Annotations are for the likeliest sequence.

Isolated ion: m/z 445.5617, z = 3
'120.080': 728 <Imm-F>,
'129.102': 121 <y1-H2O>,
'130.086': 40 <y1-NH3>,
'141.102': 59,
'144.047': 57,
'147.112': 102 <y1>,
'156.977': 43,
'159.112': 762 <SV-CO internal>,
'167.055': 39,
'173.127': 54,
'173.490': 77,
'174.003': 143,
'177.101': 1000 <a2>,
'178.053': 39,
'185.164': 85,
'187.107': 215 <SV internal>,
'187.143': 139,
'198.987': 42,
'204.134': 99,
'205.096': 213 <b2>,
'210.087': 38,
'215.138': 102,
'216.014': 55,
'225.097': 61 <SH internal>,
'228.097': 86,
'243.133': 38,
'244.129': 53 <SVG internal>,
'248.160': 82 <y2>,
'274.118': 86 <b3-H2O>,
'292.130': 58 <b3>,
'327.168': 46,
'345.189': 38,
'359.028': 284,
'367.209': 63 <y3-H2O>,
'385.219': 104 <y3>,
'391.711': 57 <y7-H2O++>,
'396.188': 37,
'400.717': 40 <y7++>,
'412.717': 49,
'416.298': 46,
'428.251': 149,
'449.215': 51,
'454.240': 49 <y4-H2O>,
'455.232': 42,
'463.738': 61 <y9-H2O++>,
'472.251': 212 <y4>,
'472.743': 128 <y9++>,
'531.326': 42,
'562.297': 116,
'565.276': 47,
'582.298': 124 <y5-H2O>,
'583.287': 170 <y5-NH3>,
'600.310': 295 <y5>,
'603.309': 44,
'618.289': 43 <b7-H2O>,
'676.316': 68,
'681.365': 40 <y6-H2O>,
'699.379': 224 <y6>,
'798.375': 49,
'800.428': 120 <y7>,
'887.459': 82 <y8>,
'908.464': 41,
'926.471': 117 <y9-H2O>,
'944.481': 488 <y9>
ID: GFSVGSTVQSHTK [very high, 99%]
Matched intensity: 72%; Backbone bonds with an ion: 11 of 12; Residues whose order the peaks leave open: G1-F2

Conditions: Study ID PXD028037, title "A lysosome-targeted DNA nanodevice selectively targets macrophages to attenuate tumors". This sample is of Mus musculus origin. The protease here was trypsin. Fragmentation by HCD; spectra measured on Orbitrap Fusion Lumos.